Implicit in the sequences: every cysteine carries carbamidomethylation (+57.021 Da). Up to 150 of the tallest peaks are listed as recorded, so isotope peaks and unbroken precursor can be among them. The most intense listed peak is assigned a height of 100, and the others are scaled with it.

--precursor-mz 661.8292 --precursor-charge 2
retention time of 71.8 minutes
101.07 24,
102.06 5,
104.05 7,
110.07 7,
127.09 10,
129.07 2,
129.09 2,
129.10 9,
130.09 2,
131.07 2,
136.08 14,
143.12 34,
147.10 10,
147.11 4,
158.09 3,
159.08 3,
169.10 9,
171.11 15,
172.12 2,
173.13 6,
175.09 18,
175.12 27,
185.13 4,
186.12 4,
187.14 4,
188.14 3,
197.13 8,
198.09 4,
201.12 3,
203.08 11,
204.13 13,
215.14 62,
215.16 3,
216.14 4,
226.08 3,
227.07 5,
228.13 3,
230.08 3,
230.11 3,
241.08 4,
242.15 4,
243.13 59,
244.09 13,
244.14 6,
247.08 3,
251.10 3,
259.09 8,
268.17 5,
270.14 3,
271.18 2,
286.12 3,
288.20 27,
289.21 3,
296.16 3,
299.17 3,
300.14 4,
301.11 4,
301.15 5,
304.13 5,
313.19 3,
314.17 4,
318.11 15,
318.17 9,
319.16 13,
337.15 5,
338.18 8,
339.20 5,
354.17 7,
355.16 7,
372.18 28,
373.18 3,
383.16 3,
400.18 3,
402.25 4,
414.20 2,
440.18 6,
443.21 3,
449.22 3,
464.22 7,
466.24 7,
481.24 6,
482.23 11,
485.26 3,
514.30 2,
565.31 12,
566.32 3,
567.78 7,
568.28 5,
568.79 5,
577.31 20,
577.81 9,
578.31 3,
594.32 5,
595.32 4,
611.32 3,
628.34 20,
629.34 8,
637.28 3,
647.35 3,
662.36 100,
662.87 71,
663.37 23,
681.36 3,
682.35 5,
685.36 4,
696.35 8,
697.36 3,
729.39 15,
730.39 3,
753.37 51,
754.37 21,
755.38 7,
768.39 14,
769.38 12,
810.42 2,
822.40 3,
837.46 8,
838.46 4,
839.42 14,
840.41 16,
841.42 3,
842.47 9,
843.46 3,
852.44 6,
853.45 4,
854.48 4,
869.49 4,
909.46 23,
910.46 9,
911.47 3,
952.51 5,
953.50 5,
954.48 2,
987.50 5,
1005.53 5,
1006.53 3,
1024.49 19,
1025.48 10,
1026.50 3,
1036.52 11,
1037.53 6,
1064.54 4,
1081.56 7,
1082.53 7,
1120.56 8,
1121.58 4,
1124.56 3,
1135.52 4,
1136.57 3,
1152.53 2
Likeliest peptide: GLQDGVGMVQYR (0.99)
PTMs: none
Calculated monoisotopic mass: 1321.6449 Da
Explained intensity: 25%
Bond coverage: 10 of 11
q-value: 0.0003
Protein: Uncharacterized protein (CHLRE_15g640000v5, A0A2K3CWN0)
Protein positions: 596-607
Taxon: Chlamydomonas reinhardtii
Measured neutral mass: 1321.644 Da
Order not shown by the fragments: G1-L2
What each peak is: 101.07 immonium Q | 104.05 immonium M | 136.08 immonium Y | 143.12 a2+ | 158.09 y1-NH3+ | 171.11 b2+ | 172.12 b2+ 13C | 175.12 y1+ | 271.18 a3+ | 299.17 b3+ | 301.11 int(QDG) | 338.18 y2+ | 400.18 int(QDGV) | 414.20 b4+ | 449.22 y3-NH3+ | 466.24 y3+ | 565.31 y4+ | 567.78 y10-H2O++ | 568.28 y10-H2O++ 13C | 696.35 y5+ | 753.37 y6+ | 754.37 y6+ 13C | 755.38 y6+ 13C2 | 852.44 y7+ | 853.45 y7+ 13C | 909.46 y8+ | 910.46 y8+ 13C | 911.47 y8+ 13C2 | 1024.49 y9+ | 1025.48 y9+ 13C | 1135.52 y10-NH3+
Likely co-fragmented peptide: LEELASSLYNGK (2+), giving 147.11 y1+ | 204.13 y2+ | 243.13 b2+ | 372.18 b3+ | 481.24 y4+ | 594.32 y5+ | 681.36 y6+ | 768.39 y7+ | 839.42 y8+ | 952.51 y9+ | 1081.56 y10+

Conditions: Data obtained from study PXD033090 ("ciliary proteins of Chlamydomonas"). Taxon: Chlamydomonas reinhardtii. Sample details: strain: 21gr (CC-1690, mt+); genotype: wild type; material: cilia. Protease for the digest: trypsin. Note that the data were acquired on Q Exactive HF with HCD fragmentation.